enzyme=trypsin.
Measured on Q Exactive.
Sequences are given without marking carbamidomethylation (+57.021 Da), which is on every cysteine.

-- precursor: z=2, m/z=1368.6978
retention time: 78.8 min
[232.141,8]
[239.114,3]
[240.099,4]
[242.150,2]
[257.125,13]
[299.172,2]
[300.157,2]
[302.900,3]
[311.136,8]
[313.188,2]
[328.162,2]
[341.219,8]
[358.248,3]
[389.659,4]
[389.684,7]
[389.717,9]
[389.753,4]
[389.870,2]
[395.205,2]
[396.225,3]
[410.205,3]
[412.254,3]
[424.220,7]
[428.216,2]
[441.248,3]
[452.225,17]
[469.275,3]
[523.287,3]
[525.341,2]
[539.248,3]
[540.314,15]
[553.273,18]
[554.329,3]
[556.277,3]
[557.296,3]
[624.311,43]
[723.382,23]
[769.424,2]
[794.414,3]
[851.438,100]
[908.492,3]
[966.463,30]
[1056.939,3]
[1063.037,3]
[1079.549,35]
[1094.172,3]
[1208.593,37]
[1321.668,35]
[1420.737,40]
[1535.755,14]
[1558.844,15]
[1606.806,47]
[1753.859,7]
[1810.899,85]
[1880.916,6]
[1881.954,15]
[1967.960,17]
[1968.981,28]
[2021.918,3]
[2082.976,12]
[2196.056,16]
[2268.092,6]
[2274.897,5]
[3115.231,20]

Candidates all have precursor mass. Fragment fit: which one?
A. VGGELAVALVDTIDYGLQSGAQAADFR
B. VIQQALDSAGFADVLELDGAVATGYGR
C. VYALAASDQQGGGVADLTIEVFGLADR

Option B. Ion types: b and y; matched: 0 for A, 23 for B and 0 for C.

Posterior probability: 99%
Fragment annotation: y2 (232.141), y3 (395.205), y4 (452.225), y5 (553.273), y6 (624.311), y7 (723.382), y8 (794.414), y9 (851.438), y10 (966.463), y11 (1079.549), y12 (1208.593), y13 (1321.668), y14 (1420.737), y15 (1535.755), y16 (1606.806), y17 (1753.859), y18 (1810.899), y19 (1881.954), y20 (1968.981), y23 (2268.092), b3 (341.219), b4 (469.275), b5 (540.314), b5-17 (523.287), b9-18 (908.492), internal IQ (242.150), internal QQ (257.125), internal GAVA (299.172), internal ALD (300.157), internal QAL (313.188), internal QQA (328.162), internal QALD (428.216), internal IQQA (441.248)